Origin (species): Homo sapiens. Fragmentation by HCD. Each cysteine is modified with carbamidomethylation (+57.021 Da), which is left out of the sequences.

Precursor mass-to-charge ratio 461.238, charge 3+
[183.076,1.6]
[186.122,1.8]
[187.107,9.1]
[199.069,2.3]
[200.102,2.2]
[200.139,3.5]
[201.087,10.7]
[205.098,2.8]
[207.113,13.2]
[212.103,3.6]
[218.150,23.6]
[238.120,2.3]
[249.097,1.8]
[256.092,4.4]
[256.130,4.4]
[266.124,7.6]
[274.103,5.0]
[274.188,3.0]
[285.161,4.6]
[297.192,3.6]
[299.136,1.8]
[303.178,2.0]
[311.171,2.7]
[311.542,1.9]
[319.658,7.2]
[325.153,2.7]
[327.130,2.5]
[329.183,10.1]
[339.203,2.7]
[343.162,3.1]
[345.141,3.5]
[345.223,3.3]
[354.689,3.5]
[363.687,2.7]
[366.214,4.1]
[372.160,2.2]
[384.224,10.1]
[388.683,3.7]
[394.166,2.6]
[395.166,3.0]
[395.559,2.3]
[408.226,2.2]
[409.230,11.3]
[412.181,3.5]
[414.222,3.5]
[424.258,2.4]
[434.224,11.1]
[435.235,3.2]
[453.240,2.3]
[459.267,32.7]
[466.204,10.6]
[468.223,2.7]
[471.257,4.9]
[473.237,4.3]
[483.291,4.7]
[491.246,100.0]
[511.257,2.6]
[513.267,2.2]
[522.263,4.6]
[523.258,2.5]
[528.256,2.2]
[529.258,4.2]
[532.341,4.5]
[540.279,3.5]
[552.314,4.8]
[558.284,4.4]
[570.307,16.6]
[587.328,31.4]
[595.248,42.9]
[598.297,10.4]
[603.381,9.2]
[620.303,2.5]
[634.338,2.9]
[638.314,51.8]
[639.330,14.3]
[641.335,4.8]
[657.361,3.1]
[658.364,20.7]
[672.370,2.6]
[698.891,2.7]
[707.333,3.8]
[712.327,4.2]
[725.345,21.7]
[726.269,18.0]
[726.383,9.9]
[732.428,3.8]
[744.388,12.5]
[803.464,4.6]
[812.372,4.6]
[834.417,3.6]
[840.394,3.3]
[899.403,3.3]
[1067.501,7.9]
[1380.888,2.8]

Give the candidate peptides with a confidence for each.
SVKPASSSFGSEAK, 99%

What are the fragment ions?
218.150 (y2), 434.224 (y4), 491.246 (y5), 638.314 (y6), 319.658 (y6^2), 725.345 (y7), 812.372 (y8), 899.403 (y9), 1067.501 (y11), 598.297 (y12^2), 187.107 (b2), 483.291 (b5), 657.361 (b7), 329.183 (b7^2), 744.388 (b8), 200.139 (y2-H2O), 473.237 (y5-H2O), 620.303 (y6-H2O), 707.333 (y7-H2O), 297.192 (b3-H2O), 552.314 (b6-H2O), 726.383 (b8-H2O), 363.687 (b8-H2O^2), 183.076 (internal-EA-H2O), 201.087 (internal-EA), 205.098 (internal-FG), 238.120 (internal-PAS-H2O), 256.092 (internal-GSE-H2O), 256.130 (internal-PAS), 274.103 (internal-GSE), 343.162 (internal-PASS), 345.141 (internal-GSEA), 384.224 (internal-KPAS)
Apparently also in the isolation window: HQEAEMAQNAVR (3+, m/z 461.89): 266.124 (b2), 274.188 (y2), 345.223 (y3), 395.166 (b3), 459.267 (y4), 466.204 (b4), 587.328 (y5), 595.248 (b5), 658.364 (y6)